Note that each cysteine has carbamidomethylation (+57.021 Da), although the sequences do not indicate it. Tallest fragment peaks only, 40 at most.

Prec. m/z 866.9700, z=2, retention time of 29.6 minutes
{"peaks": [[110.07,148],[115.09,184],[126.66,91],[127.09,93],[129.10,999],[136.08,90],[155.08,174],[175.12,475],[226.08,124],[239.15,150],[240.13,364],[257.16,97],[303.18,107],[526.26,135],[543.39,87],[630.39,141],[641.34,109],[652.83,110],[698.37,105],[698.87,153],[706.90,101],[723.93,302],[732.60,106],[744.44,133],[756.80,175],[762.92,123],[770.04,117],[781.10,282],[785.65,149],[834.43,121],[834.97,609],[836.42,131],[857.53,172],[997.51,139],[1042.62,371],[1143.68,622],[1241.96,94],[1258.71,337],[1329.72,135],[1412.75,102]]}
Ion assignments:
1143.68: y10
834.97: precursor-64^2+
175.12: y1
1042.62: y9
240.13: b2-17
1258.71: y11
857.53: y7
239.15: b2-18
630.39: y5
526.26: b5-64
744.44: y6
303.18: y2
1412.75: b13-18
257.16: b2
Candidates, best first:
* KQM(ox)ADTGKLNTLLQR (almost certain, 99%)
PTMs: oxidation on M3; Chemical formula: C72H129N23O24S; Taxon: Homo sapiens; Measured neutral mass: 1731.925 Da

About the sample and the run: Sample origin: Homo sapiens. The sample: material: fibroblast cells; treatment: interleukin 1-beta; extract: nuclear protein fraction; method: data-dependent LC-MS/MS, Q Exactive, label-free. Protein cleavage by trypsin. How were the ions fragmented? By HCD.